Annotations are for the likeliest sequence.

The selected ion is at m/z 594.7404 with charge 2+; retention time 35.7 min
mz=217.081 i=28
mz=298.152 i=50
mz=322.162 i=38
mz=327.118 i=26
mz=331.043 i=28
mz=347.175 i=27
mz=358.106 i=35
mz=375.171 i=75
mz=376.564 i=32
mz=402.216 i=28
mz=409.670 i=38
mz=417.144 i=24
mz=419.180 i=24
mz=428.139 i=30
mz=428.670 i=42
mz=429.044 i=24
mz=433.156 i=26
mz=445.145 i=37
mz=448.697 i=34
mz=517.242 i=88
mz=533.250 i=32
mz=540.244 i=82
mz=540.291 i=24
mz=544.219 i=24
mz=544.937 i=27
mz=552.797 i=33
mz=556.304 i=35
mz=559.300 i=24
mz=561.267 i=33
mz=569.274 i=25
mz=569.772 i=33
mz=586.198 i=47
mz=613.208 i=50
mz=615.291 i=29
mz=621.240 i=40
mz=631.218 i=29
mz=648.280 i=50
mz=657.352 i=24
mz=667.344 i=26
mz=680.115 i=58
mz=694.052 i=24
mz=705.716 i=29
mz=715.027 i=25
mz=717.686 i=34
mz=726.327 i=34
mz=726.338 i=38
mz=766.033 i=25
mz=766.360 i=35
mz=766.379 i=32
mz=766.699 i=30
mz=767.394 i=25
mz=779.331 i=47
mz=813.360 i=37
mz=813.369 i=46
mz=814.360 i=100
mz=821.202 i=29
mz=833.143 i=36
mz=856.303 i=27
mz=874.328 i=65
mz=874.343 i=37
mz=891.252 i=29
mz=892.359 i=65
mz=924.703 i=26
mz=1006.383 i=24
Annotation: 540.244 [y4]; 892.359 [b7]; 445.145 [b4-H2O]; 813.360 [y6]; 874.343 [b7-H2O]; 358.106 [b3-H2O]; 726.327 [y5]; 631.218 [b5-H2O]; 217.081 [a2]; 1006.383 [b8-NH3]
Peptide matches:
1. EDMSWKDMF [near certain]
Molecular formula: C52H73N11O17S2
Calculated monoisotopic mass: 1187.4627 Da
Precursor error: +3.0 ppm
Share of listed intensity explained: 17%
Bond coverage: 4 of 8
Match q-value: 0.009
Organism: Mus musculus

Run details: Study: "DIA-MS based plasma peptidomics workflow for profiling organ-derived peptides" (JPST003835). The sample was taken from Mus musculus. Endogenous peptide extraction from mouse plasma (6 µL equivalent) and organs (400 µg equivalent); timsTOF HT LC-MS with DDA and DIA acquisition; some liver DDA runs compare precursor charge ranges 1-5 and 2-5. Experimental condition: material: plasma; extract: endogenous peptide extract. No enzymatic digestion preceded the measurement of these peptides. MS instrument: timsTOF HT.